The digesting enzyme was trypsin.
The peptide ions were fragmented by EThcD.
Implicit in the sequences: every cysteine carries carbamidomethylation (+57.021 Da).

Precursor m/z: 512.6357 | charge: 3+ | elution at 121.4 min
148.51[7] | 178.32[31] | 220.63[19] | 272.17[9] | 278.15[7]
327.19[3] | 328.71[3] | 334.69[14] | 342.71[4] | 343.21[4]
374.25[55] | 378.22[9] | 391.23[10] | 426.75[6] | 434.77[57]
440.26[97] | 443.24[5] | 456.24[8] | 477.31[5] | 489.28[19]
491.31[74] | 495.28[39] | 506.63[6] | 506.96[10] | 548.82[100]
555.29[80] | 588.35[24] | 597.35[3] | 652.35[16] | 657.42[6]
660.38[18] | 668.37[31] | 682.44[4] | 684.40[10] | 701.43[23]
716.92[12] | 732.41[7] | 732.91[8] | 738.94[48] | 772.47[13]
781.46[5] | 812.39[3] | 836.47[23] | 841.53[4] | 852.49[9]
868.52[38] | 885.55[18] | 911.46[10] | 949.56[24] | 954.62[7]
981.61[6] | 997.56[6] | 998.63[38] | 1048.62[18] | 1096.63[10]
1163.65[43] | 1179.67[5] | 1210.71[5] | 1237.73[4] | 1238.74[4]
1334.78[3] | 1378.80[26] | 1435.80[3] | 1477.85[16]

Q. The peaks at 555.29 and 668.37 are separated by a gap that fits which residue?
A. The gap equals 113.08 and corresponds to leucine or isoleucine (L/I), which has a residue mass of 113.08.

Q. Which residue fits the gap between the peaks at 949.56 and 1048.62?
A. Observed difference: 99.06. Matching residue: valine (V). Residue mass: 99.07.

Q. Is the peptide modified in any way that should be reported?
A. No reportable modification.

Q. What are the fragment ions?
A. 272.17 (y2), 343.21 (y3), 440.26 (y4), 220.63 (y4^2+), 555.29 (y5), 278.15 (y5^2+), 668.37 (y6), 334.69 (y6^2+), 781.46 (y7), 391.23 (y7^2+), 852.49 (y8), 426.75 (y8^2+), 1179.67 (y11), 327.19 (z3), 652.35 (z6), 836.47 (z8), 949.56 (z9), 1048.62 (z10), 1163.65 (z11), 660.38 (z12^2+), 716.92 (z13^2+), 684.40 (b6), 342.71 (b6^2+), 378.22 (b7^2+), 868.52 (b8), 434.77 (b8^2+), 981.61 (b9), 491.31 (b9^2+), 1096.63 (b10), 548.82 (b10^2+), 597.35 (b11^2+), 374.25 (c3), 489.28 (c4), 588.35 (c5), 701.43 (c6), 772.47 (c7), 885.55 (c8), 998.63 (c9), 1210.71 (c11), 1378.80 (c13), 506.63 (parent-H2O^3+), 506.96 (parent-H2O^3+ M+1)

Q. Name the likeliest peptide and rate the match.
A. SLRDVIAILDPAPR
Conf.: confident, 99%

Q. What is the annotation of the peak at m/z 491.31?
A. That's b9^2+ at m/z 491.31, in other words the first 9 residues (SLRDVIAIL), charge 2+.